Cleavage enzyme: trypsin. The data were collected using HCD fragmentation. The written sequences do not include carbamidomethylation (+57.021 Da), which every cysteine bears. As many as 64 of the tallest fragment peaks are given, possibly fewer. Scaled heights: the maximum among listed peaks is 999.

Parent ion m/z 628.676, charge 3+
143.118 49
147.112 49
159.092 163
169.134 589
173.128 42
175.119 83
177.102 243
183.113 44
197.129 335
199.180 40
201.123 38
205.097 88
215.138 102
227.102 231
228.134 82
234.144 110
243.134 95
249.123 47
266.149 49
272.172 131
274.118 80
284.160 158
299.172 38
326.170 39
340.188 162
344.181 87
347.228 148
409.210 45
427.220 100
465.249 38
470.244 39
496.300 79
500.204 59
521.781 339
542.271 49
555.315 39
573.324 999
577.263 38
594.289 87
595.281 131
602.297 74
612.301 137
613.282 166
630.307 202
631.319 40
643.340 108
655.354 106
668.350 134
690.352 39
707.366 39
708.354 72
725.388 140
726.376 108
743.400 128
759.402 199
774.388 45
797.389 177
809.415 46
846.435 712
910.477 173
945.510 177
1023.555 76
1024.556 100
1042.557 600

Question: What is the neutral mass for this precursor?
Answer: Subtract 1.00728 from the m/z and multiply the result by 3: 1883.006 Da.

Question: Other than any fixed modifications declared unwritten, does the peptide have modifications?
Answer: No, nothing to report.

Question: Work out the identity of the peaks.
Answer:
147.11	y1
234.14	y2
347.23	y3
573.32	y5
759.40	y6
846.44	y7
945.51	y8
1042.56	y9
521.78	y9^2
228.13	b2
299.17	b3
630.31	b6
743.40	b7
555.32	y5-H2O
612.30	b6-H2O
613.28	b6-NH3
725.39	b7-H2O
169.13	internal-VP-CO
173.13	internal-IS-CO
183.11	internal-IS-H2O
197.13	internal-VP
201.12	internal-IS
215.14	internal-EL-CO
227.10	internal-PE
243.13	internal-EL
266.15	internal-PVS-H2O
274.12	internal-SW
284.16	internal-PVS
326.17	internal-TEL-H2O
340.19	internal-PEI
344.18	internal-TEL
427.22	internal-PEIS
159.09	imm(W)

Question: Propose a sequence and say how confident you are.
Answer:
1. LNATTELVPVSWPEISK 0.99

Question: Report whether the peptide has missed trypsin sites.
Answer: Missed sites: 0.

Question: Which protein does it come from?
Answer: Glycine dehydrogenase (decarboxylating) (gcvP, Q6MPZ6, Bdellovibrio bacteriovorus), residues 513 to 529.

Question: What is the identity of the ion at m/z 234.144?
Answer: m/z 234.144, ion y2, the last 2 residues (SK), charge 1+.